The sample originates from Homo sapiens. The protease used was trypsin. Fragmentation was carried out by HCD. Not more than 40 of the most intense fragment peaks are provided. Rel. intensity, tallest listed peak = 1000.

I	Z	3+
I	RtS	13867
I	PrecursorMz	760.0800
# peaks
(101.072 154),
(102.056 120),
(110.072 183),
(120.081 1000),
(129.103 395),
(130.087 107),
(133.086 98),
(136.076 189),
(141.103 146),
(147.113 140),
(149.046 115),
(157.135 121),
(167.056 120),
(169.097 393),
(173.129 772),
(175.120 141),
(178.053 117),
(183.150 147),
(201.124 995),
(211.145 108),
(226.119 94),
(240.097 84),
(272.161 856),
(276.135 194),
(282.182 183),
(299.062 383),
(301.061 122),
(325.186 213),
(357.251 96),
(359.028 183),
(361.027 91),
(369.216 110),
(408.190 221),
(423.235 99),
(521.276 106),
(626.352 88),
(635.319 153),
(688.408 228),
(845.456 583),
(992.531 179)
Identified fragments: 147.113 [y1] | 408.190 [y3] | 521.276 [y4] | 635.319 [y5] | 845.456 [y7] | 423.235 [y7++] | 992.531 [y8] | 201.124 [b2] | 272.161 [b3] | 129.103 [y1-H2O] | 130.087 [y1-NH3] | 173.129 [a2] | 141.103 [internal PA-CO] | 169.097 [internal PA] | 183.150 [internal IP-CO] | 211.145 [internal IP] | 276.135 [internal FQ] | 282.182 [internal AIP] | 325.186 [internal PLN] | 369.216 [internal PALS] | 101.072 [imm(Q)] | 120.081 [imm(F)]
Matches: {"TVAIPALSSGIFQFPLNLC[Carbamidomethyl]TK at M+1": "75%", "TVAIPALSSGIFQ[Deamidated]FPLNLC[Carbamidomethyl]TK": "15%"}
Source protein: Protein mono-ADP-ribosyltransferase PARP9 (PARP9, Q8IXQ6) | Taxon: Homo sapiens | Precursor neutral mass: 2277.218 Da (M+1 peak)